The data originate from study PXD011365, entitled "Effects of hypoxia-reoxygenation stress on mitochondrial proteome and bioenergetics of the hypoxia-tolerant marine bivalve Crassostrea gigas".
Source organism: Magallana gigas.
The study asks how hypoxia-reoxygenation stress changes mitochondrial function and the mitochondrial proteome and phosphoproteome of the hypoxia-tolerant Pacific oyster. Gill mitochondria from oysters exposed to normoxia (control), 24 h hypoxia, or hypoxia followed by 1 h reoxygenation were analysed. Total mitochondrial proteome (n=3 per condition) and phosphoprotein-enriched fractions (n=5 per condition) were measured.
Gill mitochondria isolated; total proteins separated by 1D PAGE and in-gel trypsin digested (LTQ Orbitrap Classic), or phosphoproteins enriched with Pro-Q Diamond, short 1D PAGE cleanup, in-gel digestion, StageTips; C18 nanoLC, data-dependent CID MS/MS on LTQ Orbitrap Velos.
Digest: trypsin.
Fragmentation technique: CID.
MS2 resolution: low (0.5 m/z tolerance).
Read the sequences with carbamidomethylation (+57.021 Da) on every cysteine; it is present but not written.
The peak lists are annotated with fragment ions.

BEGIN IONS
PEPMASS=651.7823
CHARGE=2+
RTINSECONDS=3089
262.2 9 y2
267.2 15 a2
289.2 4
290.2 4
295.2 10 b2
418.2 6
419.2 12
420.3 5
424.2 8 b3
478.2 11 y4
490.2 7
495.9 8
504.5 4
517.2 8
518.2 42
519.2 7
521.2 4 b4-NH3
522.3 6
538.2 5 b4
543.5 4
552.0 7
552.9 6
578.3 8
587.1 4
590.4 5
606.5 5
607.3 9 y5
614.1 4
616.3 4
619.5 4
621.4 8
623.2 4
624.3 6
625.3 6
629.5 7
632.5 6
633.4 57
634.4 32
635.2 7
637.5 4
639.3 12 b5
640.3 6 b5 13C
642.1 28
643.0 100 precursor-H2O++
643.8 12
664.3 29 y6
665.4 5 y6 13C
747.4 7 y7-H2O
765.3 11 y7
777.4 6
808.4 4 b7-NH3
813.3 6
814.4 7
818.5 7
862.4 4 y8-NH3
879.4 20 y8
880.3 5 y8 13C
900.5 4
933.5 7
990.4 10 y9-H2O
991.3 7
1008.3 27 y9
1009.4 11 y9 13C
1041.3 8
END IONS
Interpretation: FFENTGETDSR
How sure: 0.99
Mods: none
Formula: C55H79N15O22
Theoretical neutral mass: 1301.5524 Da
Mass error: -1.8 ppm
Intensity explained: 45%
Bonds covered: 7 of 10
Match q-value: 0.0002
Measured neutral mass: 1301.550 Da
Residues whose order the peaks leave open: T8-D9, S10-R11